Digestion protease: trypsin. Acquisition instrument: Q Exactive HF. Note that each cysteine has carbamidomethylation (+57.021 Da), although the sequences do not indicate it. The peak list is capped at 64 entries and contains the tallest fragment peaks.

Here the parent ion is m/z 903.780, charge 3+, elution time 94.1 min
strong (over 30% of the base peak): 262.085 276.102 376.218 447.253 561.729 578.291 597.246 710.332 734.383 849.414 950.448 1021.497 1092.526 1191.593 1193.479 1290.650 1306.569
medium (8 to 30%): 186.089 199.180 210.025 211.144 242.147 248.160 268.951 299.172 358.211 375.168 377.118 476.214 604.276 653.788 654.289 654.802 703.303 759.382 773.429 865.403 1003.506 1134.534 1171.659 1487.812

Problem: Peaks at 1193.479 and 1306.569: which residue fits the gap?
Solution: Observed difference: 113.090. Matching residue: leucine or isoleucine (L/I). Residue mass: 113.084.

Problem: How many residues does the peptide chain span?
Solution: Residues: 27.

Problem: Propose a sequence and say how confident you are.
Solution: NM(ox)ITGAAQM(ox)DGAILVVAATDGVMAQTK
P(correct): 0.99

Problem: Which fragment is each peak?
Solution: 248.160 is y(2) | 376.218 is y(3) | 447.253 is y(4) | 578.291 is y(5) | 734.383 is y(7) | 849.414 is y(8) | 950.448 is y(9) | 1021.497 is y(10) | 1092.526 is y(11) | 1191.593 is y(12) | 1290.650 is y(13) | 262.085 is b(2) | 375.168 is b(3) | 476.214 is b(4) | 604.276 is b(6) | 1193.479 is b(12) | 1306.569 is b(13) | 358.211 is y(3)-18 | 242.147 is int GAI | 276.102 is int QM(ox)

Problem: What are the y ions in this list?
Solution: y2, y3, y4, y5, y7, y8, y9, y10, y11, y12 and y13.

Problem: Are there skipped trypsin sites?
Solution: There are none.

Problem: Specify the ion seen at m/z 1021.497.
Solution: m/z 1021.497 is labelled y(10), which refers to the last 10 residues (ATDGVMAQTK), charge 1+.

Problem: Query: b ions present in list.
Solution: b2, b3, b4, b6, b12 and b13.